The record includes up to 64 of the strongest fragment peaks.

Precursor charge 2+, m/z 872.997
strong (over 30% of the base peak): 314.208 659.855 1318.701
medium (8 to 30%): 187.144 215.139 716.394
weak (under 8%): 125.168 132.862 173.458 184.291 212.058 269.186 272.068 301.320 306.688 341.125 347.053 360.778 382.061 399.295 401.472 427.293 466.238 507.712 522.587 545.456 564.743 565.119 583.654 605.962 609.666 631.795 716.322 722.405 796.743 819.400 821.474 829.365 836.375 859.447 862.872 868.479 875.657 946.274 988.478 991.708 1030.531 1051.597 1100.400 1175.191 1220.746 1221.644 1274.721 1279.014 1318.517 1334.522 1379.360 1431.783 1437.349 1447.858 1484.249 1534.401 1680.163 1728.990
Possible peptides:
1. TIVIPGSQQVYLDALK (probable)
Mods: none | Formula: C80H133N19O24 | Bond coverage: 6 of 15 | Neutral mass: 1743.979 Da | Order taken from the database: T1-I2, G6-Q9, Y11-K16
Marked peaks:
  187.144 a2
  215.139 b2
  314.208 b3
  399.295 a4
  427.293 b4
  659.855 y12^2
  716.394 y13^2
  722.405 y6
  821.474 y7
  1221.644 y11
  1318.701 y12
  1431.783 y13

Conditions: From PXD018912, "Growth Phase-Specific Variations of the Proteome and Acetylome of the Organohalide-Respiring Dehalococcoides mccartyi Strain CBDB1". Biological source: Dehalococcoides mccartyi CBDB1. Conditions of this sample: strain: CBDB1; material: cells; medium: carbonate-buffered synthetic medium with acetate, hydrogen and 1,2,3-trichlorobenzene. The sample was digested using trypsin.